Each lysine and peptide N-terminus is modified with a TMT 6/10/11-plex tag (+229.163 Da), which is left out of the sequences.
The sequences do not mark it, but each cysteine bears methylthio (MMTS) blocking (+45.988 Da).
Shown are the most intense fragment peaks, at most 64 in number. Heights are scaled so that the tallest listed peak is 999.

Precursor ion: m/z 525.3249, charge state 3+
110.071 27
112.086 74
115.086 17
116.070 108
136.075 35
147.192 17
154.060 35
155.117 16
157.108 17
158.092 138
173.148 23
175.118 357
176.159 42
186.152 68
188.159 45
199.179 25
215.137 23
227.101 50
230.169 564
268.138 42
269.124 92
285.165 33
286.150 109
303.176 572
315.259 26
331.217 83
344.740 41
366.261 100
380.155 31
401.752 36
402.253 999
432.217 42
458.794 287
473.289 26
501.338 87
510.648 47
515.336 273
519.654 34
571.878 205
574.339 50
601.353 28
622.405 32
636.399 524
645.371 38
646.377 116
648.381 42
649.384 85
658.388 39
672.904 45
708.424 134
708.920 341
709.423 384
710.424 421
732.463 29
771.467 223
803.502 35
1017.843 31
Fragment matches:
* 175.118 = y_1+ +R
* 303.176 = y_2+ +Q
* 432.217 = y_3+ +E
* 658.388 = y_5+ +II
* 771.467 = y_6+ +L
* 331.217 = b_1+ +T
* 344.740 = b_2++ +K
* 803.502 = b_3+ +D
* 402.253 = b_3++
* 458.794 = b_4++ +L
* 515.336 = b_5++ +I
* 571.878 = b_6++ +I
* 636.399 = b_7++ +E
* 157.108 = y_1-H2O+
* 158.092 = y_1-NH3+
* 285.165 = y_2-H2O+
* 286.150 = y_2-NH3+
* 519.654 = precursor-NH3+++
* 473.289 = internal KD
* 112.086 = imm R-NH3
* 230.169 = whole tag
ID: TKDLIIEQR (very high)
PTMs: only the fixed ones
Calculated mass: 1572.9605 Da
Error: -4.8 ppm
Measured neutral mass: 1572.953 Da
Residues the ladder does not order: none

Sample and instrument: The study covers Mus musculus and Rattus norvegicus. The protease here was trypsin. What were the spectra measured on? Q Exactive HF.